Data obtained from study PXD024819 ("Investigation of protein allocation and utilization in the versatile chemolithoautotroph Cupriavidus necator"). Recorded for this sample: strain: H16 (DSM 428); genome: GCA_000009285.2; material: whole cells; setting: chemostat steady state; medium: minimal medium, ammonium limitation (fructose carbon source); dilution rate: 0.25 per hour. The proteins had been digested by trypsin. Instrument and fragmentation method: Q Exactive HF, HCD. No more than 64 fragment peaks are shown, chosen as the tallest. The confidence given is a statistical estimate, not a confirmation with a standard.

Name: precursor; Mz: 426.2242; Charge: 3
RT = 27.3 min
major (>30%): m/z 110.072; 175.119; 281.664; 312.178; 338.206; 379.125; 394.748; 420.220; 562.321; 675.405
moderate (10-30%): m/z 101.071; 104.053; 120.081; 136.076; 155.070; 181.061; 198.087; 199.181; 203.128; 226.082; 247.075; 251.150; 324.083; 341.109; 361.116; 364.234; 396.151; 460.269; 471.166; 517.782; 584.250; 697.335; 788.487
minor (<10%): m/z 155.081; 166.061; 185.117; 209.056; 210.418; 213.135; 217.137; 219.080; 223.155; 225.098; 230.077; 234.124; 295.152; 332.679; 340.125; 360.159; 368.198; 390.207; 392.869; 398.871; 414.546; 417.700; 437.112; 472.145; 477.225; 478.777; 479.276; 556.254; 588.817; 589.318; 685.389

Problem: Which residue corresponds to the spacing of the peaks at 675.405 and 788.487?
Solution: Between the peaks lies a gap of 113.082, matching leucine or isoleucine (L/I), for which the residue mass is 113.084.

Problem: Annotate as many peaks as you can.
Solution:
ion	m/z
y1 +R	175.119
y2 +H	312.178
y3²⁺ +L	213.135
y4 +H	562.321
y4²⁺	281.664
y5 +L	675.405
y5²⁺	338.206
y6 +I	788.487
y6²⁺	394.748
y7²⁺ +M	460.269
y8²⁺ +D	517.782
y2-NH3	295.152
b2-H2O	225.098
b2-NH3	226.082
b3-H2O	340.125
b3-NH3	341.109
b4-H2O	471.166
b4-NH3	472.145
b5-H2O	584.250
b6-H2O	697.335
b7-H2O²⁺	417.700
a1	101.071
parent-H2O³⁺	420.220
internal DM-CO	219.080
internal LH-CO	223.155
internal ND	230.077
internal DM	247.075
internal LH	251.150
internal DMI	360.159
internal NDM	361.116
internal ILH	364.234
Imm-M	104.053
Imm-H	110.072

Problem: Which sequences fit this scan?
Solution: QNDMILHLHR
Estimated probability: 99%

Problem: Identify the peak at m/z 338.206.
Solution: The ion y5²⁺ accounts for m/z 338.206: the last 5 residues (LHLHR), charge 2+.

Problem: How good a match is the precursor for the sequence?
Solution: The calculated m/z comes out at 426.2242, for an error of +0.1 ppm.

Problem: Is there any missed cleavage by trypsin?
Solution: It has none.

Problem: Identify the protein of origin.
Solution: Ribulose bisphosphate carboxylase large chain, chromosomal (cbbL1, Q0K1E0), residues 288 to 297; the same sequence is also encoded elsewhere (other genes: 1).